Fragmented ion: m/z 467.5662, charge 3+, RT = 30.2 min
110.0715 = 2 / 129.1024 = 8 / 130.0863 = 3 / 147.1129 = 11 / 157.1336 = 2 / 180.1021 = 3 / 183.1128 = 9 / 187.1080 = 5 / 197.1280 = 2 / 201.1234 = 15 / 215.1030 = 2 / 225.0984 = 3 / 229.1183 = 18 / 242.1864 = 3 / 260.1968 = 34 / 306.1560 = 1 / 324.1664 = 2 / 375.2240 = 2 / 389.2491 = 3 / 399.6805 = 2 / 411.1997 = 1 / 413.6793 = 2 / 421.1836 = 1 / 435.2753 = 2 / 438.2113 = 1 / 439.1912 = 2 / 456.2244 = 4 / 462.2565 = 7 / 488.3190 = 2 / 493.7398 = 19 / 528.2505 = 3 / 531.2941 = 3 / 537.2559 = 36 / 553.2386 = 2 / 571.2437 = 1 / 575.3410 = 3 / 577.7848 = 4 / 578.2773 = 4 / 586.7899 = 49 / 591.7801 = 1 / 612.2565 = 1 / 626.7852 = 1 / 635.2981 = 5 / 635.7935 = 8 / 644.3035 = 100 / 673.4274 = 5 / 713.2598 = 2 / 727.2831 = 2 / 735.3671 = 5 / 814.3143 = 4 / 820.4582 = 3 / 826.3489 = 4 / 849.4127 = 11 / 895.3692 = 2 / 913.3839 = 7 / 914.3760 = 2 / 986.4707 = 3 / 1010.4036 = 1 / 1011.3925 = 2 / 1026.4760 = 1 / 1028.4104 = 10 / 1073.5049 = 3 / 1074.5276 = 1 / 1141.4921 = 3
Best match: LDVSHNC[+57.0215]LSDLK
Conf.: 0.99
Modifications: carbamidomethylation on C7 | Formula: C58H97N17O21S | Calculated monoisotopic mass: 1399.6766 Da | Share of listed intensity explained: 83% | Cleavages seen: 11 of 11 | Neutral mass: 1399.677 Da | Order taken from the database: none
Peak annotations:
110.0715 = 2 H immonium / 129.1024 = 8 y1-H2O / 130.0863 = 3 y1-NH3 / 147.1129 = 11 y1 / 157.1336 = 2 none / 180.1021 = 3 none / 183.1128 = 9 none / 187.1080 = 5 internal-VS / 197.1280 = 2 none / 201.1234 = 15 a2 / 215.1030 = 2 internal-DV / 225.0984 = 3 internal-SH / 229.1183 = 18 b2 / 242.1864 = 3 y2-H2O / 260.1968 = 34 y2 / 306.1560 = 1 internal-VSH-H2O / 324.1664 = 2 internal-VSH / 375.2240 = 2 y3 / 389.2491 = 3 none / 399.6805 = 2 none / 411.1997 = 1 none / 413.6793 = 2 b7 2+ / 421.1836 = 1 none / 435.2753 = 2 none / 438.2113 = 1 internal-VSHN / 439.1912 = 2 internal-DVSH / 456.2244 = 4 none / 462.2565 = 7 y4 / 488.3190 = 2 none / 493.7398 = 19 y8 2+ / 528.2505 = 3 y9-H2O 2+ / 531.2941 = 3 none / 537.2559 = 36 y9 2+ / 553.2386 = 2 none / 571.2437 = 1 none / 575.3410 = 3 y5 / 577.7848 = 4 y10-H2O 2+ / 578.2773 = 4 y10-NH3 2+ / 586.7899 = 49 y10 2+ / 591.7801 = 1 none / 612.2565 = 1 none / 626.7852 = 1 none / 635.2981 = 5 y11-H2O 2+ / 635.7935 = 8 y11-NH3 2+ / 644.3035 = 100 y11 2+ / 673.4274 = 5 none / 713.2598 = 2 none / 727.2831 = 2 none / 735.3671 = 5 y6 / 814.3143 = 4 none / 820.4582 = 3 none / 826.3489 = 4 b7 / 849.4127 = 11 y7 / 895.3692 = 2 none / 913.3839 = 7 none / 914.3760 = 2 none / 986.4707 = 3 y8 / 1010.4036 = 1 none / 1011.3925 = 2 none / 1026.4760 = 1 b9 / 1028.4104 = 10 none / 1073.5049 = 3 y9 / 1074.5276 = 1 none / 1141.4921 = 3 b10

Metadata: Sample conditions: run type: standard. Precursors were fragmented using HCD. No biological sample was used; the peptides were synthesised.